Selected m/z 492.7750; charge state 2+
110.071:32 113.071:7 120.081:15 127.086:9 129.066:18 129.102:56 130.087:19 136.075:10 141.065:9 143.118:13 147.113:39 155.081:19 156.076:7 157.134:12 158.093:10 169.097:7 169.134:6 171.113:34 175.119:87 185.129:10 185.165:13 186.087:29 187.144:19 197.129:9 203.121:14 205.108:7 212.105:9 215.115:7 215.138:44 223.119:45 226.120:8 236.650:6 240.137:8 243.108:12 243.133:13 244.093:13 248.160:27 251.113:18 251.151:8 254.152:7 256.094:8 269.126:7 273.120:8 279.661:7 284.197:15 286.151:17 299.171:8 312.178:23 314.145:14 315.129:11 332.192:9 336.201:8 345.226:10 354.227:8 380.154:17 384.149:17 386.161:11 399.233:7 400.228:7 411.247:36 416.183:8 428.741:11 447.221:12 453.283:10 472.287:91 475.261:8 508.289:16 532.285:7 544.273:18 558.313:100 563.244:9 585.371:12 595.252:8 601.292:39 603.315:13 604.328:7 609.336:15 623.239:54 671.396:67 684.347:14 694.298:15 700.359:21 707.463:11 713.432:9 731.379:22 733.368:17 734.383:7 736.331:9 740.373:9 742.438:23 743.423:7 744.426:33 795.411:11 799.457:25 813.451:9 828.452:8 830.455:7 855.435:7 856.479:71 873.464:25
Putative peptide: GAGGALFVHR [0.99]
PTMs: none
Chemical formula: C44H69N15O11
Precursor mass error: +5.4 ppm
Source protein: NADH dehydrogenase [ubiquinone] flavoprotein 2, mitochondrial (NDUFV2, P04394)
Neutral mass: 983.535 Da
Order not fixed by the main ion series: G1-A2
Explained peaks: [(175.119, "y1"), (312.178, "y2"), (411.247, "y3"), (558.313, "y4"), (671.396, "y5"), (336.201, "y5 2+"), (742.438, "y6"), (799.457, "y7"), (400.228, "y7 2+"), (856.479, "y8"), (428.741, "y8 2+"), (129.066, "b2"), (186.087, "b3"), (243.108, "b4"), (314.145, "b5"), (158.093, "a3"), (215.115, "a4"), (286.151, "a5"), (299.171, "int GGAL"), (110.071, "immonium H"), (120.081, "immonium F")]

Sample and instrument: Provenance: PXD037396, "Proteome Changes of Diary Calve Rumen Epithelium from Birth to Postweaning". The specimen is from Bos taurus. Conditions of this sample: strain: Holstein; material: rumen epithelium. Proteolysis: trypsin. Mass spectrometer Q Exactive HF, fragmentation HCD.